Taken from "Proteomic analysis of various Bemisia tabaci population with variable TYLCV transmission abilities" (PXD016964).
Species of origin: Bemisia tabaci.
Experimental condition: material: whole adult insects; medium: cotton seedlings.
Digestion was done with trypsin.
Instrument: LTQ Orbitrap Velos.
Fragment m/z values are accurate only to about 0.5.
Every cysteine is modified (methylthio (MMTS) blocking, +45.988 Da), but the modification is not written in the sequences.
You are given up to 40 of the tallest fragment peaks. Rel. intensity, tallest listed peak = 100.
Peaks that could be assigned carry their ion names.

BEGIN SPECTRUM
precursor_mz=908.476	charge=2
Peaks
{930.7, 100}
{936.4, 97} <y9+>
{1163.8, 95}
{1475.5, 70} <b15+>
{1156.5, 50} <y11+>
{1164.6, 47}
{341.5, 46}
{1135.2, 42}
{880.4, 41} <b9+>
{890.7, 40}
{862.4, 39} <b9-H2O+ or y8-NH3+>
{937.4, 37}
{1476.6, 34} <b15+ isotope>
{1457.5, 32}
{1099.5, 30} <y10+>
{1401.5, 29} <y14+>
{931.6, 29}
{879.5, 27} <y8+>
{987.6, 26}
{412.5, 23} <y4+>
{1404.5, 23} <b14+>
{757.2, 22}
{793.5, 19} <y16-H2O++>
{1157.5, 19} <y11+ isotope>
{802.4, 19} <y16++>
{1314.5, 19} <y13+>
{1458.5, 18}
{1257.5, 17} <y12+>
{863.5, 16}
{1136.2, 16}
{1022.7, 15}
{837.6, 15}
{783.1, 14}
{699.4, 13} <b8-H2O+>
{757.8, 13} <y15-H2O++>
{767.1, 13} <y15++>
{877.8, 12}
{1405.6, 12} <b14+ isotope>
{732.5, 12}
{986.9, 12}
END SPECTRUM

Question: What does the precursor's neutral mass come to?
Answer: The m/z less the proton mass (1.00728), all multiplied by 2, is 1814.937 Da.

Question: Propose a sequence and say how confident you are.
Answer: VIAMSGTGYGPWAIAPPK (99%)

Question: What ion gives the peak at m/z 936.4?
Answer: Ion y9+ is the peak at m/z 936.4: the last 9 residues (GPWAIAPPK), charge 1+.